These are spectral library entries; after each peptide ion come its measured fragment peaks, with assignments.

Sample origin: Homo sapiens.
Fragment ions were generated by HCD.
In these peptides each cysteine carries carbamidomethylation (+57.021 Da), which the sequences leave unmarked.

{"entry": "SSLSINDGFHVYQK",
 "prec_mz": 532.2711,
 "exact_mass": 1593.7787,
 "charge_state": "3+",
 "productMz": [101.07, 102.06, 103.04, 110.07, 120.08, 129.07, 129.10, 130.07, 130.09, 136.08, 143.12, 147.08, 147.11, 155.08, 157.13, 159.09, 171.15, 173.13, 175.07, 175.12, 181.10, 185.16, 187.14, 197.13, 199.18, 201.12, 209.09, 215.14, 230.08, 246.18, 261.13, 270.14, 401.22, 403.69, 417.69, 424.16, 438.24, 442.30, 451.86, 471.76, 475.20, 504.22, 509.71, 518.23, 530.33, 537.30, 554.27, 561.22, 610.81, 612.29, 640.29, 654.32, 674.36, 708.28, 733.34, 734.33, 758.44, 834.37, 846.42, 847.40, 851.39, 878.45, 993.48, 1107.52],
 "intensity": [1339, 2015, 1649, 4021, 9999, 1066, 3259, 897, 1745, 5297, 1427, 2749, 3305, 939, 588, 494, 1118, 6713, 1620, 1972, 431, 1826, 5717, 551, 984, 2353, 1089, 1775, 1326, 1022, 425, 1350, 440, 2019, 1102, 1608, 1369, 1237, 527, 429, 2981, 890, 1102, 532, 493, 526, 2413, 1443, 2064, 516, 546, 3469, 1033, 575, 461, 427, 1333, 459, 571, 2023, 2024, 1268, 1523, 2035],
 "ann": ["immonium Q", "", "", "immonium H", "immonium F", "", "y1-H2O", "", "y1-NH3", "immonium Y", "", "a2", "y1", "", "", "", "", "internal SL-CO", "b2", "", "", "", "", "", "", "internal SL", "", "", "internal ND", "", "", "b3-H2O", "", "", "", "", "y3", "", "", "", "", "", "", "", "", "y4", "y9++", "", "y10++", "", "", "y11++", "y5", "", "", "", "", "", "", "", "", "y7", "y8", "y9"]}
Certainty: 99%

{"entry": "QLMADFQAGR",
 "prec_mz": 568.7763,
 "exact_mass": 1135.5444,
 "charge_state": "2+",
 "productMz": [101.07, 104.05, 110.07, 120.08, 129.07, 129.10, 130.09, 136.08, 141.10, 147.11, 157.13, 173.13, 175.12, 186.12, 196.14, 197.13, 199.11, 200.14, 201.12, 207.11, 214.15, 216.13, 218.12, 224.14, 228.13, 234.14, 242.15, 249.16, 262.15, 302.17, 317.19, 333.21, 356.16, 373.18, 401.18, 401.24, 408.20, 430.71, 431.23, 514.26, 520.27, 521.29, 531.77, 559.78, 577.27, 578.30, 618.32, 633.33, 644.35, 661.33, 693.33, 717.40, 746.42, 747.41, 764.36, 806.40, 845.49, 860.41, 874.43, 895.41, 897.40, 902.45, 908.47, 1008.47],
 "intensity": [2048, 6987, 831, 6415, 1378, 6469, 2452, 5439, 1449, 5122, 1644, 3176, 3051, 2392, 7485, 6821, 1588, 5688, 1601, 3088, 6171, 1539, 832, 4343, 1590, 8124, 1379, 2512, 2707, 3479, 862, 1656, 2939, 2976, 5678, 2491, 867, 1483, 1822, 2256, 1592, 1271, 1265, 3498, 1986, 7138, 1534, 3332, 1932, 3344, 6938, 1410, 4628, 1853, 7504, 1731, 3191, 1863, 1654, 9999, 862, 1684, 1268, 1300],
 "ann": ["a1", "immonium M", "", "immonium F", "", "", "", "", "", "", "", "", "y1", "", "", "", "", "", "", "", "a2", "", "", "b2-H2O", "", "", "b2", "", "", "", "", "", "b3-NH3", "b3", "", "", "", "", "y4", "", "", "", "", "p-H2O++", "", "y5", "", "", "", "", "y6", "", "", "", "y7", "", "", "", "", "y8", "", "", "", "y9"]}
Certainty: 99%